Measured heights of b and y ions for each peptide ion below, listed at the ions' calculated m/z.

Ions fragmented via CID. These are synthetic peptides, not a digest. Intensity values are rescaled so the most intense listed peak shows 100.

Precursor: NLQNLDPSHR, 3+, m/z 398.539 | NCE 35
1) 175.1190 2 "y1+"
2) 200.1086 29 "y3++"
3) 228.1343 14 "b2+"
4) 248.6350 31 "y4++"
5) 306.1484 4 "y5++"
6) 312.1779 2 "y2+"
7) 356.1928 4 "b3+"
8) 362.6905 3 "y6++"
9) 419.7119 18 "y7++"
10) 470.2358 4 "b4+"
11) 483.7412 100 "y8++"
12) 496.2627 21 "y4+"
13) 540.2833 11 "y9++"
14) 583.3198 4 "b5+"
15) 611.2896 4 "y5+"
16) 698.3468 6 "b6+"

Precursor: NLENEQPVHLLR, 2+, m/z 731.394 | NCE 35
1) 228.1343 13 "b2+"
2) 288.2030 20 "y2+"
3) 357.1768 22 "b3+"
4) 401.2871 44 "y3+"
5) 431.7665 1 "y7++"
6) 471.2198 11 "b4+"
7) 496.2878 5 "y8++"
8) 531.2542 1 "b9++"
9) 538.3460 100 "y4+"
10) 553.3093 38 "y9++"
11) 587.7962 5 "b10++"
12) 600.2624 51 "b5+"
13) 617.8306 86 "y10++"
14) 637.4144 11 "y5+"
15) 674.3726 36 "y11++"
16) 734.4672 23 "y6+"
17) 825.3737 2 "b7+"
18) 862.5258 97 "y7+"
19) 924.4421 15 "b8+"
20) 991.5684 47 "y8+"
21) 1061.5011 39 "b9+"
22) 1105.6113 83 "y9+"
23) 1174.5851 30 "b10+"
24) 1234.6538 47 "y10+"
25) 1287.6692 42 "b11+"

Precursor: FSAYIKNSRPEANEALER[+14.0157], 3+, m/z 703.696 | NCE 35
1) 235.1077 3 "b2+"
2) 306.1448 4 "b3+"
3) 355.6972 1 "b6++"
4) 373.1956 1 "y6++"
5) 431.2613 1 "y3+"
6) 456.2347 2 "b8++"
7) 469.2082 7 "b4+"
8) 502.2984 7 "y4+"
9) 521.7618 8 "y9++"
10) 534.2853 7 "b9++"
11) 582.2922 4 "b5+"
12) 582.8116 2 "b10++"
13) 599.8124 9 "y10++"
14) 631.3409 3 "y5+"
15) 643.3284 18 "y11++"
16) 647.3329 6 "b11++"
17) 739.8730 3 "b13++"
18) 745.3839 3 "y6+"
19) 764.3973 100 "y13++"
20) 804.3943 4 "b14++"
21) 816.4210 9 "y7+"
22) 820.9394 75 "y14++"
23) 824.4301 3 "b7+"
24) 839.9128 2 "b15++"
25) 896.4548 4 "b16++"
26) 902.4710 37 "y15++"
27) 911.4622 12 "b8+"
28) 937.9896 31 "y16++"
29) 945.4636 1 "y8+"
30) 960.9761 12 "b17++"
31) 981.5056 11 "y17++"
32) 1042.5164 14 "y9+"
33) 1067.5632 1 "b9+"

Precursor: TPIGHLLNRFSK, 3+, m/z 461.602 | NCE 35
1) 199.1077 15 "b2+"
2) 312.1918 8 "b3+"
3) 382.7243 4 "y6++"
4) 439.2664 8 "y7++"
5) 506.2722 2 "b5+"
6) 507.7958 17 "y8++"
7) 536.3065 100 "y9++"
8) 537.3143 6 "y4+"
9) 575.3300 2 "b10++"
10) 592.8486 96 "y10++"
11) 619.3562 10 "b6+"
12) 641.3749 38 "y11++"
13) 651.3573 8 "y5+"
14) 764.4413 4 "y6+"

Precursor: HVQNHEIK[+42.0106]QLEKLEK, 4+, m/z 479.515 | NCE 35
1) 147.1128 9 "y1+"
2) 195.1234 3 "y3++"
3) 237.1346 24 "b2+"
4) 240.1217 7 "b4++"
5) 249.1174 2 "b6+++"
6) 253.8252 2 "y6+++"
7) 259.1708 4 "y4++"
8) 276.1554 5 "y2+"
9) 286.8121 3 "b7+++"
10) 308.6512 32 "b5++"
11) 323.6921 2 "y5++"
12) 343.5139 7 "b8+++"
13) 353.2133 4 "y8+++"
14) 365.1932 22 "b3+"
15) 373.1725 55 "b6++"
16) 380.2342 9 "y6++"
17) 386.2001 8 "b9+++"
18) 389.2395 13 "y3+"
19) 390.9079 4 "y9+++"
20) 423.8948 1 "b10+++"
21) 429.7145 10 "b7++"
22) 433.9221 6 "y10+++"
23) 444.2635 4 "y7++"
24) 466.9090 4 "b11+++"
25) 509.6073 5 "b12+++"
26) 514.7672 46 "b8++"
27) 517.3344 18 "y4+"
28) 529.3162 30 "y8++"
29) 547.3020 25 "b13+++"
30) 560.3090 12 "y13+++"
31) 578.7965 66 "b9++"
32) 585.8583 100 "y9++"
33) 590.3162 68 "b14+++"
34) 593.3317 36 "y14+++"
35) 616.2950 13 "b5+"
36) 635.3386 17 "b10++"
37) 646.3770 30 "y5+"
38) 650.3796 80 "y10++"
39) 699.8599 42 "b11++"
40) 718.9090 2 "y11++"
41) 745.3376 6 "b6+"
42) 759.4611 15 "y6+"
43) 763.9073 8 "b12++"
44) 775.9305 7 "y12++"
45) 820.4493 5 "b13++"
46) 839.9598 2 "y13++"
47) 858.4217 4 "b7+"
48) 887.5197 6 "y7+"
49) 1028.5272 2 "b8+"
50) 1057.6252 1 "y8+"

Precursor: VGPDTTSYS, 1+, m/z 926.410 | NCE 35
1) 369.1768 5 "b4+"
2) 457.1929 2 "y4+"
3) 470.2245 7 "b5+"
4) 558.2406 7 "y5+"
5) 571.2722 11 "b6+"
6) 658.3043 16 "b7+"
7) 770.3203 53 "y7+"
8) 821.3676 100 "b8+"
9) 827.3417 7 "y8+"

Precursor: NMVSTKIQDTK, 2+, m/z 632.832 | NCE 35
1) 248.1605 63 "y2+"
2) 345.1591 4 "b3+"
3) 363.1874 41 "y3+"
4) 387.7126 1 "b7++"
5) 432.1911 1 "b4+"
6) 460.7560 8 "y8++"
7) 491.2460 100 "y4+"
8) 509.2553 44 "b9++"
9) 510.2902 3 "y9++"
10) 533.2388 1 "b5+"
11) 559.7792 4 "b10++"
12) 575.8105 54 "y10++"
13) 604.3301 98 "y5+"
14) 661.3338 31 "b6+"
15) 732.4250 1 "y6+"
16) 774.4178 49 "b7+"
17) 902.4764 41 "b8+"
18) 920.5048 1 "y8+"
19) 1017.5034 77 "b9+"
20) 1019.5732 2 "y9+"
21) 1118.5510 17 "b10+"